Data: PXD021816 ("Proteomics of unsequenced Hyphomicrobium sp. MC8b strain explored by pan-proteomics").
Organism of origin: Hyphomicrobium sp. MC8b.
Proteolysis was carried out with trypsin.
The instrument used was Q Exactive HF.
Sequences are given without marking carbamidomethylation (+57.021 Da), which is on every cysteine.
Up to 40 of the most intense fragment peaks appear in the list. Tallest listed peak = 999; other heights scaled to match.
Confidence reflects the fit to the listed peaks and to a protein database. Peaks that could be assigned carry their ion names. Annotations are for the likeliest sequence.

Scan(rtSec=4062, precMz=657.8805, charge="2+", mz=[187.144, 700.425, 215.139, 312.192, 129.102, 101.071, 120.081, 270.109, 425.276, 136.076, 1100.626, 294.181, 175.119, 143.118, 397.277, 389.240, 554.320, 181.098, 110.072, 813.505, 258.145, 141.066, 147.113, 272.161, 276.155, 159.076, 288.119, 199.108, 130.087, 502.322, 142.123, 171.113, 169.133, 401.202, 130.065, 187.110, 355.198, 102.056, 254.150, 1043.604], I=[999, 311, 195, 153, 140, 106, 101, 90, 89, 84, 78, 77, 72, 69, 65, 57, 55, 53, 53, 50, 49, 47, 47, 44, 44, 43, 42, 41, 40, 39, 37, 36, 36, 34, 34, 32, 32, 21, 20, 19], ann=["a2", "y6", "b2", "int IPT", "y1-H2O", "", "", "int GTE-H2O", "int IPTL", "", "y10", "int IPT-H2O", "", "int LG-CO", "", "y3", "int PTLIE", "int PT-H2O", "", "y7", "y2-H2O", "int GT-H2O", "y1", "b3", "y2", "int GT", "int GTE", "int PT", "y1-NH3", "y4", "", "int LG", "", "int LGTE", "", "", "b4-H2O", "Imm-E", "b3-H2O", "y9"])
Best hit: TLGTEIPTLIEK, 0.99
Elemental formula: C59H103N13O20 | Monoisotopic mass: 1313.7442 Da | Mass error: +1.7 ppm | Bonds covered: 8 of 11 | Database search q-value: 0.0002 | Observed mass: 1313.746 Da